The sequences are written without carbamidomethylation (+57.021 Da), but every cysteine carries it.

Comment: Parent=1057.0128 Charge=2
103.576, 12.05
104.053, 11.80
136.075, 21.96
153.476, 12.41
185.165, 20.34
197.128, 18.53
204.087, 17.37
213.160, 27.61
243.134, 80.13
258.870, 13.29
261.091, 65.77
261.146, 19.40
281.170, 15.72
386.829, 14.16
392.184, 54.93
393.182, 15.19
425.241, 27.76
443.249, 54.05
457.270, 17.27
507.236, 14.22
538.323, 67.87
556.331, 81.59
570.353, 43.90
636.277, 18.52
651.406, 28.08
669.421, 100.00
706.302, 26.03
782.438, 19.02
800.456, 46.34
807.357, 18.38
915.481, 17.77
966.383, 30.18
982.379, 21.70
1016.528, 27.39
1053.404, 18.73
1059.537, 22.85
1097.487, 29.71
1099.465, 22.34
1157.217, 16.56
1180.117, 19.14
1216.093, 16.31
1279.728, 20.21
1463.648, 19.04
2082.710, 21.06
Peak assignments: 261.15 y2, 392.18 y3, 1097.49 y10, 213.16 b2, 443.25 b4, 556.33 b5, 669.42 b6, 800.46 b7, 915.48 b8, 1016.53 b9, 243.13 y2-H2O, 425.24 b4-H2O, 538.32 b5-H2O, 651.41 b6-H2O, 782.44 b7-H2O, 185.17 a2, 261.09 int(ME), 104.05 imm. M, 136.08 imm. Y
Peptide: VIETLLMDTPSSYEAAMEL
Reliability: near certain
Could also be: none close
Modifications: none; Molecular formula: C92H149N19O33S2; Monoisotopic mass: 2112.0007 Da; Cleavages seen: 9 of 18; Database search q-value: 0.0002; From protein: Uteroglobin (SCGB1A1, P11684); Protein's organism: Homo sapiens; Precursor neutral mass: 2112.011 Da; Termini: one end was not made by the enzyme

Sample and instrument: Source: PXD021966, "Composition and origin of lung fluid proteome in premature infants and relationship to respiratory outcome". The sample derives from Homo sapiens. Recorded for this sample: material: tracheal aspirate; clinical group: intubated premature infant with lung injury. Proteins were digested with trypsin. Peptides were fragmented with HCD and the spectra were recorded on Q Exactive.